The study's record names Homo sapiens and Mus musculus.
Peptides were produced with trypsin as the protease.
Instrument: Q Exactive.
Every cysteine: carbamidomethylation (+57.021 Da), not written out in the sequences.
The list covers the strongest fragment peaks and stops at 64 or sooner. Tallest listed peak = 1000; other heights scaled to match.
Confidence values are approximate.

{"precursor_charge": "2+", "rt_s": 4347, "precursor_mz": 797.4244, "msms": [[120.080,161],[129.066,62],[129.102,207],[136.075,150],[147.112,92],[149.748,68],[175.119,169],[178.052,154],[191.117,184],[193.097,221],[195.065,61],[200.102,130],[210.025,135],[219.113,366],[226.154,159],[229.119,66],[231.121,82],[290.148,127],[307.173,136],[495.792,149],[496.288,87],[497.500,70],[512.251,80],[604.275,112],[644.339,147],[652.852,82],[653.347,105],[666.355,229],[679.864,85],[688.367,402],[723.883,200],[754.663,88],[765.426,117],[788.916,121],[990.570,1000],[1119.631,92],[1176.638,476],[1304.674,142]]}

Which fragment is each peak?
y1 +R (175.119) | y5 (666.355) | y6 +V (765.426) | y8 +PK (990.570) | y8^2 (495.792) | y9 +E (1119.631) | y10 +G (1176.638) | y11 +Q (1304.674) | y11^2 (652.852) | y12^2 +A (688.367) | y13^2 +A (723.883) | b2 +FA (219.113) | b3 +A (290.148) | b6 +QGE (604.275) | y11-17^2 (644.339) | y12-17^2 (679.864) | a2 (191.117) | parent-17^2 (788.916) | int. AQ (200.102) | int. PK (226.154) | F immonium (120.080) | Y immonium (136.075)

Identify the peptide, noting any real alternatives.
FAAQGEPKVYNTLR
Match probability: 99%
Not ruled out: none close

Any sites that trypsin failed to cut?
1, on the C-terminal side of K8.

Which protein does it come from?
Mitochondrial thiamine pyrophosphate carrier (SLC25A19, Q9HC21, Homo sapiens), residues 146 to 159.